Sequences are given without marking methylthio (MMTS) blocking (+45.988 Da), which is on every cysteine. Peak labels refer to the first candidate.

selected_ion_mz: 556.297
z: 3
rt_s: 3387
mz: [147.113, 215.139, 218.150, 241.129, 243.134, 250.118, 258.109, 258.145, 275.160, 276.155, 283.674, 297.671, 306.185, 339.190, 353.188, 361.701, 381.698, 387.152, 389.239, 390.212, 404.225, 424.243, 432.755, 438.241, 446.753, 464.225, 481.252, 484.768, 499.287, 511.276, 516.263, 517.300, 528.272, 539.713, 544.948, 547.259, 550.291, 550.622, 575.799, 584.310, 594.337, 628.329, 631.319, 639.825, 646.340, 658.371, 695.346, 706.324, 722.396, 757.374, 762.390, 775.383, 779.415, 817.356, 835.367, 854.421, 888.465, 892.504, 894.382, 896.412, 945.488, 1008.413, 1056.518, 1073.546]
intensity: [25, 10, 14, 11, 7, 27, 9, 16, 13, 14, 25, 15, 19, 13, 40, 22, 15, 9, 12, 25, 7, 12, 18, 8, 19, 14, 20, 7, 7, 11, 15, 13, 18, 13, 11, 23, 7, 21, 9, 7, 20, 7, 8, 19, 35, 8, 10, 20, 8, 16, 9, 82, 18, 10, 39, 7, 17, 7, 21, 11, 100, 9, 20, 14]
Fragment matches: 147.11 is y1+, 276.16 is y2+, 389.24 is y3+, 517.30 is y4+, 646.34 is y5+, 775.38 is y6+, 888.47 is y7+, 945.49 is y8+, 1073.55 is y9+, 481.25 is b4+, 241.13 is b4++, 594.34 is b5+, 297.67 is b5++, 722.40 is b6+, 361.70 is b6++, 779.42 is b7+, 390.21 is b7++, 892.50 is b8+, 446.75 is b8++, 511.28 is b9++, 575.80 is b10++, 639.83 is b11++, 258.15 is y2-H2O+, 499.29 is y4-H2O+, 628.33 is y5-H2O+, 757.37 is y6-H2O+, 1056.52 is y9-NH3+, 528.27 is y9-H2O++, 464.23 is b4-NH3+, 762.39 is b7-NH3+, 381.70 is b7-NH3++, 438.24 is b8-NH3++, 550.29 is p-H2O+++, 550.62 is p-NH3+++, 215.14 is internal LE-CO, 243.13 is internal LE, 258.11 is internal EQ, 387.15 is internal EEQ
Possible identities: {"KSHQIQGLEEQIEK": "confident"}
Modifications: none | Monoisotopic mass: 1665.8686 Da | Precursor neutral mass: 1665.869 Da

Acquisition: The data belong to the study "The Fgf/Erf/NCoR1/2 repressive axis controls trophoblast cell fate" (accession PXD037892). In terms of species, the sample is from Mus musculus. Proteolysis was carried out with trypsin. Fragmentation was carried out by HCD.